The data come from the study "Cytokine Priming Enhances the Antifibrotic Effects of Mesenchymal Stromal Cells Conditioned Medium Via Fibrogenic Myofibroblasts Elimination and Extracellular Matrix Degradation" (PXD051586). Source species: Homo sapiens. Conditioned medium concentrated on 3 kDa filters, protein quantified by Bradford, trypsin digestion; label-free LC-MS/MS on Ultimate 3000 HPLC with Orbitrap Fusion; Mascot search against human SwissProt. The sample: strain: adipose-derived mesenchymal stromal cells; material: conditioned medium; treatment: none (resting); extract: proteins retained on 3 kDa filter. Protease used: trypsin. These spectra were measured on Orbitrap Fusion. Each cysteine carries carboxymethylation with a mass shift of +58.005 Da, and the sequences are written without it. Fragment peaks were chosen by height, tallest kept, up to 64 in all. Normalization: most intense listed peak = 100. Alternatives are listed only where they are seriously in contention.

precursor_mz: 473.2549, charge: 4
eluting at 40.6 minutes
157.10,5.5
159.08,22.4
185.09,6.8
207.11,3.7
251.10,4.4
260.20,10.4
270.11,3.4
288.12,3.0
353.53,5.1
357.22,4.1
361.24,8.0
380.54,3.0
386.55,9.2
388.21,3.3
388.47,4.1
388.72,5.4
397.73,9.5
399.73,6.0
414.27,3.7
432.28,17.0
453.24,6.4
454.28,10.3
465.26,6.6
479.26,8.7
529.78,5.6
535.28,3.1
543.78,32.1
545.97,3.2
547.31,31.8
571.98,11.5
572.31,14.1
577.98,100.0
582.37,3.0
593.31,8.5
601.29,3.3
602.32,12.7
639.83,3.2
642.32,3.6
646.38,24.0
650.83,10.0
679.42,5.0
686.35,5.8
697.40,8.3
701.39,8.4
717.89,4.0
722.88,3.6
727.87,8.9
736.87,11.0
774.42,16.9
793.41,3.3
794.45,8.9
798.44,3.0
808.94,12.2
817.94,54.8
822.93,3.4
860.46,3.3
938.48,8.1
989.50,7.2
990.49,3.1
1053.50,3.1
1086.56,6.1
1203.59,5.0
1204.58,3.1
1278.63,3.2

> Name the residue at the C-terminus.
Lysine, K.

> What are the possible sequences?
1. SAPSLRPKDYEVDATLK (confidence 99%)

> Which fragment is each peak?
157.10: PS-CO internal
159.08: b2
185.09: PS internal
260.20: y2
270.11: DAT-H2O internal
288.12: DAT internal
357.22: SLR internal
361.24: y3
388.21: y7^2+
414.27: y4-H2O
432.28: y4
454.28: PSLR internal
547.31: y5
577.98: y15^3+
639.83: y11^2+
646.38: y6
679.42: PSLRPK internal
774.42: y13^2+
808.94: y14-H2O^2+
817.94: y14^2+
938.48: y8
1053.50: y9

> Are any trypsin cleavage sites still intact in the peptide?
1 (after K8).

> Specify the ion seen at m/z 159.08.
m/z 159.08, ion b2, the first 2 residues (SA), charge 1+.